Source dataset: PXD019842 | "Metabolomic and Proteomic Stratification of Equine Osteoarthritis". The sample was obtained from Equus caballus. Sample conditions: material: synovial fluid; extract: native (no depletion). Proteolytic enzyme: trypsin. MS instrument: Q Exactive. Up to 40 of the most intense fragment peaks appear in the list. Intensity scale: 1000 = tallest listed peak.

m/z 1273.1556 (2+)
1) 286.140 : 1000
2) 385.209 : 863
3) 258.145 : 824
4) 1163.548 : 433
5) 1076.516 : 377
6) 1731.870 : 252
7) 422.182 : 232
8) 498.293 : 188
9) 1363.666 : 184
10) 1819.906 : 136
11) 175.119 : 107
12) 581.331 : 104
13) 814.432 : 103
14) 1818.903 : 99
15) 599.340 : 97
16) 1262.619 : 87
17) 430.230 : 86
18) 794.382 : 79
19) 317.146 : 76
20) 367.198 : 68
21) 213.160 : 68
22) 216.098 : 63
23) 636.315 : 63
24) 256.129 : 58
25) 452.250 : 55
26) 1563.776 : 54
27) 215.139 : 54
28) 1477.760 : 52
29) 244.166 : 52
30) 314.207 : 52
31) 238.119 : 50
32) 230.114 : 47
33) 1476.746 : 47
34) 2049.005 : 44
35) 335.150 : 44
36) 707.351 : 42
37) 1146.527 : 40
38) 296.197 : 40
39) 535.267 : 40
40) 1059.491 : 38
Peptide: GDIVLTQSPASLTVSPGQSATISC(+57.02)R
Assignment confidence: 99%
PTMs: carbamidomethylation on C24
Matched intensity: 98%
Bonds covered: 19 of 24
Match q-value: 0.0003
Source protein: Ig-like domain-containing protein (F6TED1)
Protein positions: 20-44
Protein's organism: Equus caballus
Observed mass: 2544.297 Da
Residues whose order the peaks leave open: G1-I3, P9-A10, P16-Q18
Identified fragments: 286.14 is b3; 385.21 is b4; 258.15 is a3; 1163.55 is y11; 1076.52 is y10; 1731.87 is y17; 422.18 is y3; 498.29 is b5; 1363.67 is y13; 1819.91 is y18 M+1; 175.12 is y1; 581.33 is b6-H2O; 814.43 is b8; 1818.90 is y18; 599.34 is b6; 1262.62 is y12; 430.23 is internal-LTQS; 794.38 is y7; 317.15 is internal-TQS; 367.20 is b4-H2O; 213.16 is internal-IV; 216.10 is internal-QS; 636.32 is y5; 256.13 is internal-SPA; 1563.78 is y15; 215.14 is internal-LT; 1477.76 is y14 M+1; 314.21 is internal-VLT; 238.12 is internal-SPA-H2O; 230.11 is internal-TQ; 1476.75 is y14; 335.15 is y2; 707.35 is y6; 1146.53 is y11-NH3; 296.20 is internal-VLT-H2O; 535.27 is y4; 1059.49 is y10-NH3